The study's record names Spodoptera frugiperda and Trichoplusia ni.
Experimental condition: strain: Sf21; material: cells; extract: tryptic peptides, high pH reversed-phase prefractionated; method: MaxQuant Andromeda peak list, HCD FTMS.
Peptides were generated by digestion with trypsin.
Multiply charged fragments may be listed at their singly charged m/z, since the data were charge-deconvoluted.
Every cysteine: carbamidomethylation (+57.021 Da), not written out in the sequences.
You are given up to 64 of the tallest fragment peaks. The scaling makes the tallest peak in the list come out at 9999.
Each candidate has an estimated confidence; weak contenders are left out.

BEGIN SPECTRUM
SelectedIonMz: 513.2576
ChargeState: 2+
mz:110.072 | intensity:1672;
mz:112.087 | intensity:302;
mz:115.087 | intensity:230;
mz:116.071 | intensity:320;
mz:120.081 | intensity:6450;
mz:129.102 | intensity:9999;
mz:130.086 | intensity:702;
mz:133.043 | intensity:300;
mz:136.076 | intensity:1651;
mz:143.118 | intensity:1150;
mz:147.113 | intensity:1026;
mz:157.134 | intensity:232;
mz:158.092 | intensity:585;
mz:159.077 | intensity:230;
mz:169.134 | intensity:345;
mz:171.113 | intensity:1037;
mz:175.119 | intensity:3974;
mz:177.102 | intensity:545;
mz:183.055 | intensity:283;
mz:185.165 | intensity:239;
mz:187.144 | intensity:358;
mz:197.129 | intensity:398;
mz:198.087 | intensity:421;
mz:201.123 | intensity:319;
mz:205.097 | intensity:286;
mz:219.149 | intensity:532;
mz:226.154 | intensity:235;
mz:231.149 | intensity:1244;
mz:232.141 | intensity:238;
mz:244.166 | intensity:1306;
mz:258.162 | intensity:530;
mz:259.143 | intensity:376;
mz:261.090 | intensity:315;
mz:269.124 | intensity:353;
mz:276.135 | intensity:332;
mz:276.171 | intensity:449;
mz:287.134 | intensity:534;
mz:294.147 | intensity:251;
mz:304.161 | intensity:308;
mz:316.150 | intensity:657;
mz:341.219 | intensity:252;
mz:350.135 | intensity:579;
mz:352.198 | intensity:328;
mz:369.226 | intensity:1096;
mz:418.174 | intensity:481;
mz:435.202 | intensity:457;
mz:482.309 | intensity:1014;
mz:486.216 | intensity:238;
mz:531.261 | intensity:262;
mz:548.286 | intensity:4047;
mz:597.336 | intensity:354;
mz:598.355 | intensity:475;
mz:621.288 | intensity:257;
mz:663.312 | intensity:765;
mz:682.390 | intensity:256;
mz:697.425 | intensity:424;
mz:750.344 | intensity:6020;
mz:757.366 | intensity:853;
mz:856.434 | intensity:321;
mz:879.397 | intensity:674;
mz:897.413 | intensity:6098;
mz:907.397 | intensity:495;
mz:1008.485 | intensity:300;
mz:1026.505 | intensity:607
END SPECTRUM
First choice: KFSDLMER, probability 0.99
Modifications: none
Formula: C44H72N12O14S
Monoisotopic mass: 1024.5012 Da
Explained intensity: 50%
Bond coverage: 7 of 7
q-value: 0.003
Neutral mass: 1024.501 Da
Order not fixed by the main ion series: none
Ions assigned:
m/z 175.119: y(1)
m/z 304.161: y(2)
m/z 435.202: y(3)
m/z 548.286: y(4)
m/z 663.312: y(5)
m/z 750.344: y(6)
m/z 897.413: y(7)
m/z 276.171: b(2)
m/z 158.092: y(1)-17
m/z 287.134: y(2)-17
m/z 418.174: y(3)-17
m/z 531.261: y(4)-17
m/z 879.397: y(7)-18
m/z 258.162: b(2)-18
m/z 259.143: b(2)-17
m/z 261.090: int(ME)
m/z 316.150: int(SDL)
m/z 350.135: int(FSD)
m/z 112.087: immonium R-17
m/z 120.081: immonium F